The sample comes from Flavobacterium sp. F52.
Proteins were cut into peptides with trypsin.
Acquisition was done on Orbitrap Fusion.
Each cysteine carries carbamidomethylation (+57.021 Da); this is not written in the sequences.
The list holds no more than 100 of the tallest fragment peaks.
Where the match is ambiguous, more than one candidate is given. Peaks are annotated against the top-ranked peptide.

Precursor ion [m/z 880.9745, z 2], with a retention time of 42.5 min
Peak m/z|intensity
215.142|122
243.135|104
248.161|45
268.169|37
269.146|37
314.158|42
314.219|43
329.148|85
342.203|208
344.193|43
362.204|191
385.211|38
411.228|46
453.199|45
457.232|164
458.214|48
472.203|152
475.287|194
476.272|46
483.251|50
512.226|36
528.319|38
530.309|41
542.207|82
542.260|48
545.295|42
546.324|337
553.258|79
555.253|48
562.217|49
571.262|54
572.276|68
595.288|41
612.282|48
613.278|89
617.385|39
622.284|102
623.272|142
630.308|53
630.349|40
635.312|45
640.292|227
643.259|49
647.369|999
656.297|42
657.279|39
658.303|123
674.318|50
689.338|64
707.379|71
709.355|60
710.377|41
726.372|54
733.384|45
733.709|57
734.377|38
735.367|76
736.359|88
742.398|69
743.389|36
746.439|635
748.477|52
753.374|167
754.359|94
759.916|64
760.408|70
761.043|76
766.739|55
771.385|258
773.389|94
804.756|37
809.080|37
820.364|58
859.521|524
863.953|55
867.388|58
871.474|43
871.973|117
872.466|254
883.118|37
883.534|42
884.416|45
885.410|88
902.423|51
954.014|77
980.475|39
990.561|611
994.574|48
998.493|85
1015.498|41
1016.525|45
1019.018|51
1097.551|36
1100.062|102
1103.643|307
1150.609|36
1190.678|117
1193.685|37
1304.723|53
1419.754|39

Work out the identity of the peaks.
248.161 y2, 362.204 y3, 475.287 y4, 546.324 y5, 647.369 y6, 746.439 y7, 859.521 y8, 990.561 y9, 1103.643 y10, 1190.678 y11, 1304.723 y12, 1419.754 y13, 710.377 y13 2+, 759.916 y14 2+, 243.135 b2, 342.203 b3, 457.232 b4, 571.262 b5, 658.303 b6, 771.385 b7, 902.423 b8, 1015.498 b9, 344.193 y3-H2O, 528.319 y5-H2O, 630.349 y6-NH3, 553.258 b5-H2O, 640.292 b6-H2O, 753.374 b7-H2O, 754.359 b7-NH3, 884.416 b8-H2O, 885.410 b8-NH3, 998.493 b9-NH3, 1097.551 b10-NH3, 215.142 a2, 630.308 a6, 743.389 a7, 871.973 p-H2O 2+, 872.466 p-NH3 2+

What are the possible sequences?
ELVDNSLMLVTALNTK
ID confidence: confident, 99%

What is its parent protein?
Fumarate hydratase class II (fumC, A0ABY0LU02, Flavobacterium anhuiense), residues 401 to 416.